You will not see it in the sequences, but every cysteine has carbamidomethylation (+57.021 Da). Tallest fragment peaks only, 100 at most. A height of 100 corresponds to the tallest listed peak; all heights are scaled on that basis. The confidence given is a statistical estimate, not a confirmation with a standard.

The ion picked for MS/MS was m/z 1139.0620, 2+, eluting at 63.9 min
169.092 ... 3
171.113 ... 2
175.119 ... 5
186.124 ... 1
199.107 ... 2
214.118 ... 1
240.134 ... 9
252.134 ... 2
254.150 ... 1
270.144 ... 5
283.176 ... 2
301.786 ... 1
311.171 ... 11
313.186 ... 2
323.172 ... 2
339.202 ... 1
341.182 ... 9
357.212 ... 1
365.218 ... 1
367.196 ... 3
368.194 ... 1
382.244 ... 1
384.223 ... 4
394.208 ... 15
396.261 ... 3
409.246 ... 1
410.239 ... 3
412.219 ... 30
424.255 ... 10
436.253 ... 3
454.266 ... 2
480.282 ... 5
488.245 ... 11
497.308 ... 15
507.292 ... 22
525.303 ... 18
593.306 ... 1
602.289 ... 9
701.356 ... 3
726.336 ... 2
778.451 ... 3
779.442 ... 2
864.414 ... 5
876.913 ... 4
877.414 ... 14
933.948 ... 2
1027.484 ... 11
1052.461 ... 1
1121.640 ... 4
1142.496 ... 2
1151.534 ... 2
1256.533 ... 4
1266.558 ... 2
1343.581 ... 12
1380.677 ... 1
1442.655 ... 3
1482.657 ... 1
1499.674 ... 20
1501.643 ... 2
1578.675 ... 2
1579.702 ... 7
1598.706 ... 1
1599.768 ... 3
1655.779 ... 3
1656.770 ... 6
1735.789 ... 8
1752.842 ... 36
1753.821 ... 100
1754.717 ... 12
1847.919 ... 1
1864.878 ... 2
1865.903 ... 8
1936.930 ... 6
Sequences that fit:
  TPAAALPGVGVSNDYYVNPTDR, high, 99%
Modified residues: none | Calculated mass: 2276.1073 Da | Error: +0.9 ppm | Share of listed intensity explained: 53% | Backbone bonds with an ion: 14 of 21 | From protein: alkaline phosphatase (SMACR_04061, A0A8S8ZWZ2) | Position in protein: 585-606 | Organism: Sordaria macrospora | Observed mass: 2276.109 Da | Order not shown by the fragments: T1-P2, P7-V9, S12-D14, P19-D21
Fragment ions: a2 171.113 | y1 175.119 | VN-CO internal 186.124 | b2 199.107 | VN internal 214.118 | PAA internal 240.134 | b3-H2O 252.134 | PGV internal 254.150 | b3 270.144 | VNP internal 311.171 | a4 313.186 | b4-H2O 323.172 | ALPG internal 339.202 | b4 341.182 | a5 384.223 | b5-H2O 394.208 | PGVGV internal 410.239 | b5 412.219 | PAAAL internal 424.255 | y4 488.245 | a6 497.308 | b6-H2O 507.292 | b6 525.303 | y5 602.289 | y6 701.356 | b9 778.451 | y7 864.414 | y16(2+) 876.913 | y8 1027.484 | y11 1343.581 | y12 1442.655 | y13-NH3 1482.657 | y13 1499.674 | y16-NH3 1735.789 | y17 1865.903 | y18 1936.930

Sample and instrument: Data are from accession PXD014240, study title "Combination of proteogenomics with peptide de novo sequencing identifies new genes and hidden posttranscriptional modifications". Organism(s): Sordaria macrospora. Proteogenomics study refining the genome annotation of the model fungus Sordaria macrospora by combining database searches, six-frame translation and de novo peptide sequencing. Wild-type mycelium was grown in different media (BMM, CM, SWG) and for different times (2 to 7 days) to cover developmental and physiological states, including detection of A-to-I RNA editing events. Conditions of this sample: strain: R19027 (wild type); genotype: wild type; genome: PRJNA391581; material: mycelium; time: 7 days; medium: BMM liquid medium; method: trypsin digestion, pH 8. Proteins were subjected to digestion with trypsin.